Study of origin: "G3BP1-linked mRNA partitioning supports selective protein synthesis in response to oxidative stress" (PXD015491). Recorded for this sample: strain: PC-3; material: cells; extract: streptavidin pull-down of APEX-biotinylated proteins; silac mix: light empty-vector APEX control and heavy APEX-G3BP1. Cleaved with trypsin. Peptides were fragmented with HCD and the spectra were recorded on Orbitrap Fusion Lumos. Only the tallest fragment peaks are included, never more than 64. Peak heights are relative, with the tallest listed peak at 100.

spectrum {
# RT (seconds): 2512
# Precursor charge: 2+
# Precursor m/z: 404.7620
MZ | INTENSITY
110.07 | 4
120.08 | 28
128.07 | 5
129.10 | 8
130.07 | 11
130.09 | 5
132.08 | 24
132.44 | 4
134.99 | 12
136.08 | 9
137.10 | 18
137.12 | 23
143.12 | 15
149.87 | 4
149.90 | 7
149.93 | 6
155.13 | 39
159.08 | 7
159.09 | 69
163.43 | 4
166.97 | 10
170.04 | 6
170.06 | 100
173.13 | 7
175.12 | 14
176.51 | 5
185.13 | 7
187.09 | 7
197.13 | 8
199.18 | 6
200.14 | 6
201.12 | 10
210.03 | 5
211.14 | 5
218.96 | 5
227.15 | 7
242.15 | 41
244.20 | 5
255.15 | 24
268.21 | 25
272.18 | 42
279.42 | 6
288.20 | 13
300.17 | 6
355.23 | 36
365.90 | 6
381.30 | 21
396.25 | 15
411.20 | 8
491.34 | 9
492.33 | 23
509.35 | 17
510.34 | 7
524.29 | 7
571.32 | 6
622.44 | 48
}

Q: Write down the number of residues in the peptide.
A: Length: 7 residues.

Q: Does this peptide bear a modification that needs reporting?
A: Yes - a heavy SILAC label on K7.

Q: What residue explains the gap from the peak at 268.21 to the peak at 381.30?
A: With a residue mass of 113.08, leucine or isoleucine (L/I) matches the gap of 113.09.

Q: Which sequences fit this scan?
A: WLAGLLK[Label:13C(6)15N(2)]
ID confidence: 99%

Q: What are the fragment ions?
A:
y1-18	137.12
y1	155.13
immonium W	159.09
LAG internal	242.15
y2	268.21
a2	272.18
b2	300.17
LAGL internal	355.23
y3	381.30
prec-17^2	396.25
y5-17	492.33
y5	509.35
y6	622.44

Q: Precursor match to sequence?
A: The calculated value is m/z 404.7622, and the resulting error is -0.4 ppm.